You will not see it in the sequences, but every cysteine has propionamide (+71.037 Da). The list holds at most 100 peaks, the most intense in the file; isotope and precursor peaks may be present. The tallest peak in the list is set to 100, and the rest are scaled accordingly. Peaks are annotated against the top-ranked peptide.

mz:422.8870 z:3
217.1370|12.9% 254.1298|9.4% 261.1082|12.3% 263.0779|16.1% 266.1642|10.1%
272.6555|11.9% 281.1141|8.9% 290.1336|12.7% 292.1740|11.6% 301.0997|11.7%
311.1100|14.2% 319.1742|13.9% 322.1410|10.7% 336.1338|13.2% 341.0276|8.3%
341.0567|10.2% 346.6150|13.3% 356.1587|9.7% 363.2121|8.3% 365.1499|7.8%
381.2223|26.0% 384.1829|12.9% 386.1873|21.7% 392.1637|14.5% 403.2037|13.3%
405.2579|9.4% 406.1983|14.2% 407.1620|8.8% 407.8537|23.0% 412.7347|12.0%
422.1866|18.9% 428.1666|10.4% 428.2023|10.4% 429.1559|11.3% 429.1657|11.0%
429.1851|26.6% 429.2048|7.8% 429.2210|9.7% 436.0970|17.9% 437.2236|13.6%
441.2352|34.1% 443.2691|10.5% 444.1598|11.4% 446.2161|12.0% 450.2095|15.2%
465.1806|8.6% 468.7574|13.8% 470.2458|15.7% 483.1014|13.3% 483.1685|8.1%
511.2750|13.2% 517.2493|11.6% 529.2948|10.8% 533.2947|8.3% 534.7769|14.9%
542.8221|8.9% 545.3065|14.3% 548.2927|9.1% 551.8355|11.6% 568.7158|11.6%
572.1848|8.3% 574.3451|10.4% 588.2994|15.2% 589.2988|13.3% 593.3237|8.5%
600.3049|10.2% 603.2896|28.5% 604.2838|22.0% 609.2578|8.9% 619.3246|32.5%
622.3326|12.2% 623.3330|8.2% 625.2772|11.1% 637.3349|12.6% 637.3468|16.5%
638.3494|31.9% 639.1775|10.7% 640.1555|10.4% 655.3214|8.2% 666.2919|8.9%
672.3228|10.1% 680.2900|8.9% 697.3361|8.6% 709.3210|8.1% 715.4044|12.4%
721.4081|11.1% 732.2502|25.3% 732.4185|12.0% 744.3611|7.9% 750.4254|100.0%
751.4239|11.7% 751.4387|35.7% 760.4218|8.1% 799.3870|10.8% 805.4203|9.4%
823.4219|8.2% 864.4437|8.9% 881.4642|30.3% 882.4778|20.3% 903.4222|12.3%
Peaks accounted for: 319.1742 y5 2+ | 363.2121 y3-H2O | 381.2223 y3 | 386.1873 b3 | 441.2352 y7 2+ | 637.3468 y5 | 750.4254 y6 | 751.4239 y6 13C | 864.4437 y7-NH3 | 881.4642 y7
Likeliest peptide: AQWMIQQPHK (40%); or other (60%)
Neutral mass: 1265.639 Da

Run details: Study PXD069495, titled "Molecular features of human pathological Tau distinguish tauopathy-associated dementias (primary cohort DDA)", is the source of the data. The sample originates from Homo sapiens. Recorded for this sample: material: cerebral cortex; clinical group: Alzheimer disease; extract: sarkosyl-insoluble fraction. The protease used was trypsin. Spectra from timsTOF Pro.